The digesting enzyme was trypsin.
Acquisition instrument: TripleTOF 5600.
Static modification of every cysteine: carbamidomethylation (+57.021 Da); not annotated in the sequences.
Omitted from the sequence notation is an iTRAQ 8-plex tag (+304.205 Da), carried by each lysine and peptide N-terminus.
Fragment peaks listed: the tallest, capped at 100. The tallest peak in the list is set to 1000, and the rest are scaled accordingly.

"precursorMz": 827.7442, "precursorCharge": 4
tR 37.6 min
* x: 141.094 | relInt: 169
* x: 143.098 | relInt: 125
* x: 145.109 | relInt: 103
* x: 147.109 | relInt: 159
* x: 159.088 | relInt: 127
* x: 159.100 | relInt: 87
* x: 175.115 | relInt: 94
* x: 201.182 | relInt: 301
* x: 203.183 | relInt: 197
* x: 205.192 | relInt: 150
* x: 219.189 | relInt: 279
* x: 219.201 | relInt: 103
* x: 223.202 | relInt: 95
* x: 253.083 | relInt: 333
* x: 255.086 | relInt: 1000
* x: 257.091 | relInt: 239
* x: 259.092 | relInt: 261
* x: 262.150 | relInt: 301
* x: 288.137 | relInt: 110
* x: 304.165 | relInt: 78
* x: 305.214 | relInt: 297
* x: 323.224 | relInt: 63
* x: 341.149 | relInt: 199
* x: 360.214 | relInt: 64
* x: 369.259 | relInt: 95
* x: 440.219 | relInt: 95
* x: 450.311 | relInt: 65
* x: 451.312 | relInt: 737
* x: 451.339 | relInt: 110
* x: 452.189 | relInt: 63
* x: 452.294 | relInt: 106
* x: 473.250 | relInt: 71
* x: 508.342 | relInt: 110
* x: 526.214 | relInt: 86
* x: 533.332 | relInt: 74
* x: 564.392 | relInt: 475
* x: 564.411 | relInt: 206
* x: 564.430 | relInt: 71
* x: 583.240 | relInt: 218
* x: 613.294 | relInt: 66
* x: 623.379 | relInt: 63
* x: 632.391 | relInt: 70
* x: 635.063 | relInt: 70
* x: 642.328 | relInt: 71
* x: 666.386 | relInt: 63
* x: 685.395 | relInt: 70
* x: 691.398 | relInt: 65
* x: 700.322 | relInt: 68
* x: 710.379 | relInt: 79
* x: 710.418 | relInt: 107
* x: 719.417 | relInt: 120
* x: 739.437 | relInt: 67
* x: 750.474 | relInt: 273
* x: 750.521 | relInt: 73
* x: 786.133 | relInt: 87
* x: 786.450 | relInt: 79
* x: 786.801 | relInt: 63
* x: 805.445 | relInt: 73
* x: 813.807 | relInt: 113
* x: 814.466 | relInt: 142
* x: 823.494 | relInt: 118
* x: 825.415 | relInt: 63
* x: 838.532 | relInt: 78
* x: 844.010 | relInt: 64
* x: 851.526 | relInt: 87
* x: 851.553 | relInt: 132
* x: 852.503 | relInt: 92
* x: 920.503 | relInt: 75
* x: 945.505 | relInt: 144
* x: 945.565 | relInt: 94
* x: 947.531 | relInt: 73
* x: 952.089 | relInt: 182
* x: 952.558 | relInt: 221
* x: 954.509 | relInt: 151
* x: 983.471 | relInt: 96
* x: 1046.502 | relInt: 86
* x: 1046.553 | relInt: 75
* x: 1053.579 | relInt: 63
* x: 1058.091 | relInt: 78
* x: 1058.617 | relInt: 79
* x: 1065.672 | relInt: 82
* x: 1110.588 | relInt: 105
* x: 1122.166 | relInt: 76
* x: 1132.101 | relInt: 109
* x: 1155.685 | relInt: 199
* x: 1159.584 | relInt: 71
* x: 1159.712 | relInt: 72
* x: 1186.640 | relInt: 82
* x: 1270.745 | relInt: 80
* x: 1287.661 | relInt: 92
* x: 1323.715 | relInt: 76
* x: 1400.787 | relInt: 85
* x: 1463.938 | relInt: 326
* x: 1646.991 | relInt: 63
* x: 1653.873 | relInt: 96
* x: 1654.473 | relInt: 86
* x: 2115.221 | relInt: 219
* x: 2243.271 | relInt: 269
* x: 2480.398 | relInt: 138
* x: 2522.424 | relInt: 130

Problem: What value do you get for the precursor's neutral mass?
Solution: Taking the proton mass 1.00728 off the m/z and then multiplying by 4 gives 3306.948 Da.

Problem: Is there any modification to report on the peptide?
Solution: None to report.

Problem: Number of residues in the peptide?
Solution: 17 residues long.

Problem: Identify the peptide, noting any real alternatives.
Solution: KFFKPNVEPDQLTTWLK
Est. probability: 99%

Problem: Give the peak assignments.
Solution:
m/z 451.312: y1
m/z 1463.938: b4
m/z 305.214: whole tag
m/z 750.474: y3
m/z 2243.271: b11
m/z 952.558: y5
m/z 2115.221: b10
m/z 564.411: y2
m/z 952.089: b8^2
m/z 823.494: precursor-NH3^4
m/z 369.259: b1^2
m/z 786.133: b12^3
m/z 851.526: y4
m/z 1654.473: precursor^2
m/z 1065.672: y6
m/z 1270.745: b14-H2O^2
m/z 1122.166: b11^2
m/z 533.332: y6^2
m/z 635.063: b8^3

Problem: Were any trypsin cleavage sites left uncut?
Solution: 1, C-terminal to K1.

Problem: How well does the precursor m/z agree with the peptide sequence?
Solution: Calculation gives m/z 827.7427, hence an error of +1.9 ppm.